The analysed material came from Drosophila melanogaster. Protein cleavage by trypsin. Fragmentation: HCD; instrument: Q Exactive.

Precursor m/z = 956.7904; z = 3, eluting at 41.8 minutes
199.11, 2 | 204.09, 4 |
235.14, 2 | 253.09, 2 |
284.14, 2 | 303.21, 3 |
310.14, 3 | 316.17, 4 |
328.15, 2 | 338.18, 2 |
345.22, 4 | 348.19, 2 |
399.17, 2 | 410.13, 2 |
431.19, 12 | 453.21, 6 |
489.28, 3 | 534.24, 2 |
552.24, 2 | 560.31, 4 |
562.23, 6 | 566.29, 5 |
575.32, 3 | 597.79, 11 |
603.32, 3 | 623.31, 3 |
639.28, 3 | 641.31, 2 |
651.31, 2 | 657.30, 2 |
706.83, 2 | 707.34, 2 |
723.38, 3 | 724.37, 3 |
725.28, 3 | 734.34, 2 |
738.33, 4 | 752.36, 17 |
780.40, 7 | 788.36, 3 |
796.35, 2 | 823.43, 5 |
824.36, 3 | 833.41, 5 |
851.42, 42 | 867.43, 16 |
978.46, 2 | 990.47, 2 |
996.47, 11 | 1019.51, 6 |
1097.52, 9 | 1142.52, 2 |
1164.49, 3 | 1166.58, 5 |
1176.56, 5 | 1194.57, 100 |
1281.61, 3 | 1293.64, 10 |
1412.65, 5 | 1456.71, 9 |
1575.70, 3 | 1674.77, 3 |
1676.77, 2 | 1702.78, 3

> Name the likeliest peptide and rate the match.
LSHDLGEVPAFN[Deamidated]MYVPTESGYASNLR
How sure: confident, 99%

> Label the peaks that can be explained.
mz,ion
489.28,y4
560.31,y5
723.38,y6
780.40,y7
867.43,y8
996.47,y9
1097.52,y10
1194.57,y11
597.79,y11 2+
1293.64,y12
1456.71,y13
1702.78,y15
338.18,b3
453.21,b4
566.29,b5
623.31,b6
752.36,b7
851.42,b8
1019.51,b10
1166.58,b11
1281.61,b12
641.31,b12 2+
1412.65,b13
706.83,b13 2+
1575.70,b14
788.36,b14 2+
1674.77,b15
978.46,y9-H2O
1176.56,y11-H2O
734.34,b7-H2O
833.41,b8-H2O
724.37,a7
823.43,a8
199.11,internal PT
253.09,internal HD
310.14,internal PTE-H2O
316.17,internal PAF
328.15,internal PTE
410.13,internal N[Deamidated]MY
431.19,internal PAFN[Deamidated]
562.23,internal PAFN[Deamidated]M
707.34,b13 2+ isotope

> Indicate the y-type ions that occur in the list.
y4, y5, y6, y7, y8, y9, y10, y11, y12, y13 and y15.

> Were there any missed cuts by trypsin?
Missed cleavages: none.

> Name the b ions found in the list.
b3, b4, b5, b6, b7, b8, b10, b11, b12, b13, b14 and b15.

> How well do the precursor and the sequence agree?
theoretical_mz=956.7885; error=+2.0 ppm.